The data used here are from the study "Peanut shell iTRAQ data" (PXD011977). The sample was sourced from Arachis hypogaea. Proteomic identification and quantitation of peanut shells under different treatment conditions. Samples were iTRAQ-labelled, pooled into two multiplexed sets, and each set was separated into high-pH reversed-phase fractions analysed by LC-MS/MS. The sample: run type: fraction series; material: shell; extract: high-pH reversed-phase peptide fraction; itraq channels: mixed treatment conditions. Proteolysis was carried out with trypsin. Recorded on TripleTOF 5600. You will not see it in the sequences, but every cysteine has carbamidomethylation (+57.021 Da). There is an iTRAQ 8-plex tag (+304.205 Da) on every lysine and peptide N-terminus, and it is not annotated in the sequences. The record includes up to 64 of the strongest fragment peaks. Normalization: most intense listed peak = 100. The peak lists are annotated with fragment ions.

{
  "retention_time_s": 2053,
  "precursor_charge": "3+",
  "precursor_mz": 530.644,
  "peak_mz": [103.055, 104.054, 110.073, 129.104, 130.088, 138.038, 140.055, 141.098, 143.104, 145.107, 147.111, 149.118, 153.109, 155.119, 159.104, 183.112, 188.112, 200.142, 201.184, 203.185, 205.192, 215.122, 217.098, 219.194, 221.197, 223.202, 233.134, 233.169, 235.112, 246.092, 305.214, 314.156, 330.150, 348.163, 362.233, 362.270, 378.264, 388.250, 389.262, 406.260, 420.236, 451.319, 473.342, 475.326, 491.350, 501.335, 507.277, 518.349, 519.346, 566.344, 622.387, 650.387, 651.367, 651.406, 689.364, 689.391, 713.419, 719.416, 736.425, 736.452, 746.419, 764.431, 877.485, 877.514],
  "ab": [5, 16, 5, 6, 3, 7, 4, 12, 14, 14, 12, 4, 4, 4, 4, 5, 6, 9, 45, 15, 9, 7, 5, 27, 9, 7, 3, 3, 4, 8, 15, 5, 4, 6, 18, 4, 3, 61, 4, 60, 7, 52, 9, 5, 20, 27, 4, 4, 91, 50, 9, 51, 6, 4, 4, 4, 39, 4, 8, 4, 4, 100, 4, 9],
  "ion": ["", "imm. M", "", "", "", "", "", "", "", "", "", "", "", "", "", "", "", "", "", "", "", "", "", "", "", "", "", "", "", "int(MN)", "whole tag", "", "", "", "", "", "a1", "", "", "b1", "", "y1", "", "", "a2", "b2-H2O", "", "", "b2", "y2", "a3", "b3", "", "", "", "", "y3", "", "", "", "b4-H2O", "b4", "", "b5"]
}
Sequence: TLMNIFDK (firm, 99%)
PTMs: only the fixed ones
Theoretical neutral mass: 1588.9108 Da
Cleavages seen: 7 of 7
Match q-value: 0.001
Precursor neutral mass: 1588.910 Da
Residues whose order the peaks leave open: none